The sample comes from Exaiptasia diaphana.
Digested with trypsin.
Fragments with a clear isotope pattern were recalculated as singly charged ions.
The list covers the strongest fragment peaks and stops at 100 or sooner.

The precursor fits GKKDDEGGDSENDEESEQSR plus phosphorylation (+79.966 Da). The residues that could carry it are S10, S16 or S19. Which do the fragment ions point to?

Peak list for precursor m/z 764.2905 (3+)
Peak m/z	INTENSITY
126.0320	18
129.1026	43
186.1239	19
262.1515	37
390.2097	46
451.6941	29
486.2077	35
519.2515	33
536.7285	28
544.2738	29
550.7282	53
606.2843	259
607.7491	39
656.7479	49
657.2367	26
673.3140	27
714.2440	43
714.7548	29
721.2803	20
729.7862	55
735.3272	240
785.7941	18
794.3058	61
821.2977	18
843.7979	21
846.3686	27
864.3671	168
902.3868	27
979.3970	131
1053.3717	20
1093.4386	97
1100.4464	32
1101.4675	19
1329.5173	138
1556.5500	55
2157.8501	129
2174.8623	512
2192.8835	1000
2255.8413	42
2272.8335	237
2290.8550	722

The residue carrying it is S10: GKKDDEGGDS(+79.97)ENDEESEQSR. The fragment evidence, y5 at 606.2843, y6 at 735.3272 and y7 at 864.3671, agrees with S10 but not with S16. The site that agrees with y5 at 606.2843, y6 at 735.3272 and y7 at 864.3671 is S10 and not S19.

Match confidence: 0.99
Annotated peaks:
| m/z | ion |
|---|---|
| 186.1239 | b2 |
| 262.1515 | y2 |
| 390.2097 | y3 |
| 451.6941 | b9 2+ |
| 486.2077 | b10-H3PO4 2+ |
| 519.2515 | y4 |
| 544.2738 | b5 |
| 550.7282 | b11-H3PO4 2+ |
| 606.2843 | y5 |
| 607.7491 | b12-H3PO4 2+ |
| 673.3140 | b6 |
| 714.2440 | b13 2+ |
| 729.7862 | b14-H3PO4 2+ |
| 735.3272 | y6 |
| 794.3058 | b15-H3PO4 2+ |
| 846.3686 | y7-H2O |
| 864.3671 | y7 |
| 902.3868 | b9 |
| 979.3970 | y8 |
| 1053.3717 | y18 2+ |
| 1093.4386 | y9 |
| 1100.4464 | b11-H3PO4 |
| 1329.5173 | b13-H3PO4 |
| 1556.5500 | b14 |
| 2290.8550 | parent |